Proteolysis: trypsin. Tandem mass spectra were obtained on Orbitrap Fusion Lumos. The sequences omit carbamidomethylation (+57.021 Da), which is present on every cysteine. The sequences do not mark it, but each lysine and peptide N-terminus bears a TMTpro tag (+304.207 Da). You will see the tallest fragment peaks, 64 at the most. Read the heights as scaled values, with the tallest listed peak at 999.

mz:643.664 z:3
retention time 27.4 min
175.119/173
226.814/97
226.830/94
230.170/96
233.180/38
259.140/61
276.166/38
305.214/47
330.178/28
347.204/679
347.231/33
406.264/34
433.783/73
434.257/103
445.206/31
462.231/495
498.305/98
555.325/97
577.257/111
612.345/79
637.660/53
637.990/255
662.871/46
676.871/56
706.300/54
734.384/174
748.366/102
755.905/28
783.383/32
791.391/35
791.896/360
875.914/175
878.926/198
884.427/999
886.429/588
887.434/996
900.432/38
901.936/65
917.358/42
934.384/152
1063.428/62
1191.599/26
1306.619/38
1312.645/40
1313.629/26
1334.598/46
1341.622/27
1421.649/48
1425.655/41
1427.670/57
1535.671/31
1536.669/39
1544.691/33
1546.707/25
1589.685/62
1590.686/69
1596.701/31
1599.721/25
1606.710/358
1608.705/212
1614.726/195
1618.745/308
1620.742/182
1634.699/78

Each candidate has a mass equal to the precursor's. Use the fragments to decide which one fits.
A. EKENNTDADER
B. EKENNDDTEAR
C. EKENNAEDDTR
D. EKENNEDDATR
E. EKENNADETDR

Candidate D, EKENNEDDATR.

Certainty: 99%
Ions assigned: {"175.119": "y1", "259.140": "y2-NH3", "276.166": "y2", "305.214": "intact tag", "330.178": "y3-NH3", "347.204": "y3", "406.264": "a1", "433.783": "b2^2", "434.257": "b1", "445.206": "y4-NH3", "462.231": "y4", "498.305": "b3^2", "555.325": "b4^2", "577.257": "y5", "612.345": "b5^2", "637.660": "p-H2O^3", "637.990": "p-NH3^3", "676.871": "b6^2", "706.300": "y6", "734.384": "b7^2", "748.366": "y10^2", "783.383": "b8-NH3^2", "791.896": "b8^2", "917.358": "y8-NH3", "934.384": "y8", "1063.428": "y9"}